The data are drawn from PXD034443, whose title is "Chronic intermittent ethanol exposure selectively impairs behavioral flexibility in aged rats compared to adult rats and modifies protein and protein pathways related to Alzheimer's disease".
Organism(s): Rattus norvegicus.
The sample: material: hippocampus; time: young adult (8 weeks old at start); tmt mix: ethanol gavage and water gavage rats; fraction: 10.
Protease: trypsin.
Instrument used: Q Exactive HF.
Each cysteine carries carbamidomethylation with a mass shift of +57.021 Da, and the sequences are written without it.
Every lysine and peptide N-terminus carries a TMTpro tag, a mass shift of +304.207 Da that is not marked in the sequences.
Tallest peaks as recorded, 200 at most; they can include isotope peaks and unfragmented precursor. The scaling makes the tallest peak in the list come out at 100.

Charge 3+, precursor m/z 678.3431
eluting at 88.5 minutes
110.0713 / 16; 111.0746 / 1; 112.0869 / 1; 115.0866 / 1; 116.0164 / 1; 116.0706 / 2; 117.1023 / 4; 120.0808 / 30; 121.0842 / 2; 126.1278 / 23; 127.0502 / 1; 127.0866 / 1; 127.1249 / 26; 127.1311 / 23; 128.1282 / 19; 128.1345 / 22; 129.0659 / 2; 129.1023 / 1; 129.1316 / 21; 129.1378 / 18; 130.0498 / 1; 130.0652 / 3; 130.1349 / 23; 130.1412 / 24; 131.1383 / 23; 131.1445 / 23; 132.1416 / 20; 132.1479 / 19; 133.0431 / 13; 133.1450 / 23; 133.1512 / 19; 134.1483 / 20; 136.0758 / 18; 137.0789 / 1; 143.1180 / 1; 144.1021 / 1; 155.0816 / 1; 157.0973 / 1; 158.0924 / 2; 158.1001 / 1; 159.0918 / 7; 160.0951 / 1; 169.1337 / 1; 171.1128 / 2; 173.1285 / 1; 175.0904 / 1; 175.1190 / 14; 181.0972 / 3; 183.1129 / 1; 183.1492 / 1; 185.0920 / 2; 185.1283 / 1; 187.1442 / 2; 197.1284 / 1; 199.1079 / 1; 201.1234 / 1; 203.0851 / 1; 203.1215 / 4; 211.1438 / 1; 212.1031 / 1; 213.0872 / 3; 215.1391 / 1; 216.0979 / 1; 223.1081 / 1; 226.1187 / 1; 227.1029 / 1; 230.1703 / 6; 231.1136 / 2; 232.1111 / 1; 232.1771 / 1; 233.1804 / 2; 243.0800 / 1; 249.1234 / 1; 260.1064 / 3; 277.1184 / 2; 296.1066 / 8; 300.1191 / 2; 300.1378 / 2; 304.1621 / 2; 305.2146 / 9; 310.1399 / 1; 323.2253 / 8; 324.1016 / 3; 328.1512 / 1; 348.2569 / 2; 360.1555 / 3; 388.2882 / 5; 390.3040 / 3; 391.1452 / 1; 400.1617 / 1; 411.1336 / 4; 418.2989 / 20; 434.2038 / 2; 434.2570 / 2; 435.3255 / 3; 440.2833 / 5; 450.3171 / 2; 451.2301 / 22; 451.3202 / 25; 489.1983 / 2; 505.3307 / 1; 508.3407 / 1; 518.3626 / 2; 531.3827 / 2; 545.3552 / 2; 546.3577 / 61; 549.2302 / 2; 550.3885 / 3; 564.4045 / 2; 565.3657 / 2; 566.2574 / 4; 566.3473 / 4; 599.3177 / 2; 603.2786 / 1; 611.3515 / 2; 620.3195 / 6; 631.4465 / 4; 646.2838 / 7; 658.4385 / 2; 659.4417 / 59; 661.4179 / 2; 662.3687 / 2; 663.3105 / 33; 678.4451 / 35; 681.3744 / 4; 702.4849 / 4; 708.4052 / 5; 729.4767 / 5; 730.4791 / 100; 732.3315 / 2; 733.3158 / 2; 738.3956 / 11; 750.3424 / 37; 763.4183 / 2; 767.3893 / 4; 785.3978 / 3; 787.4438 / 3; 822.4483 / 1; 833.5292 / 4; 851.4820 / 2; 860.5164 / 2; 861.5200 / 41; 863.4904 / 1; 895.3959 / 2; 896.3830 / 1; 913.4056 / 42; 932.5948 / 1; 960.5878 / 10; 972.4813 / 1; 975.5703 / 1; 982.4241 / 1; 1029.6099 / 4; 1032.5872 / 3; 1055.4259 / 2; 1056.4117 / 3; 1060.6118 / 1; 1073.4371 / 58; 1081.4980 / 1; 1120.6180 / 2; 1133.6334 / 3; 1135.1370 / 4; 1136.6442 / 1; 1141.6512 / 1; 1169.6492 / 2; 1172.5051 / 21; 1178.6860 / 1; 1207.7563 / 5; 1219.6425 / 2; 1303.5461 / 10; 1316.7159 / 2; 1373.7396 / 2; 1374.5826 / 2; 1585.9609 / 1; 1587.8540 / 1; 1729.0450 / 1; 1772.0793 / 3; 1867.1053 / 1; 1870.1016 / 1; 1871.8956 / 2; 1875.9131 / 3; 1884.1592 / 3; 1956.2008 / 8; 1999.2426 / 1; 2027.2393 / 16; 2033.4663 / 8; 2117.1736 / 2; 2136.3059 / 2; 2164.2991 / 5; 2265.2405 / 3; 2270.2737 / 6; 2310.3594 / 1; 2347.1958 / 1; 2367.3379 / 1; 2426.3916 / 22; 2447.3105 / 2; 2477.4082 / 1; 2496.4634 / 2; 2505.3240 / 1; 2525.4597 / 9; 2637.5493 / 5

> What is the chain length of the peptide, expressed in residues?
It contains 14 residues.

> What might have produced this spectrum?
{"LQLAMVCYSPDFER": 0.99}

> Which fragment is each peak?
730.4791 b4; 546.3577 b2; 659.4417 b3; 1073.4371 y8; 913.4056 y7; 861.5200 b5; 750.3424 y6; 663.3105 y5; 120.0808 Imm-F; 127.1249 tag reporter; 130.1412 tag reporter; 133.1450 tag reporter; 126.1278 tag reporter; 131.1383 tag reporter; 130.1349 tag reporter; 127.1311 tag reporter; 131.1445 tag reporter; 128.1345 tag reporter; 451.2301 y3; 129.1316 tag reporter; 1172.5051 y9; 132.1416 tag reporter; 134.1483 tag reporter; 418.2989 b1; 132.1479 tag reporter; 128.1282 tag reporter; 133.1512 tag reporter; 136.0758 Imm-Y; 129.1378 tag reporter; 175.1190 y1; 133.0431 Imm-C(cam); 1303.5461 y10; 960.5878 b6; 305.2146 cleaved tag; 296.1066 int(CY-CO); 646.2838 y5-NH3; 631.4465 a3; 411.1336 int(CYS); 566.2574 y4; 702.4849 a4; 833.5292 a5; 213.0872 int(PD); 260.1064 int(VC); 1056.4117 y8-NH3; 390.3040 a1; 324.1016 int(CY); 360.1555 int(PDF); 733.3158 y6-NH3; 489.1983 int(PDFE); 549.2302 y4-NH3; 158.0924 y1-NH3; 1374.5826 y11; 518.3626 a2; 1120.6180 b7; 121.0842 Imm-F M+1; 300.1191 int(SPD); 304.1621 y2; 434.2038 y3-NH3; 732.3315 y6-H2O; 1055.4259 y8-H2O; 277.1184 int(FE); 895.3959 y7-H2O; 185.0920 int(SP); 157.0973 int(SP-CO); 249.1234 int(FE-CO); 391.1452 int(MVC); 203.0851 int(AM); 112.0869 Imm-R-NH3; 175.0904 int(AM-CO); 232.1111 int(VC-CO); 896.3830 y7-NH3; 932.5948 a6; 226.1187 y3^2+; 137.0789 Imm-Y M+1; 185.1283 int(LA)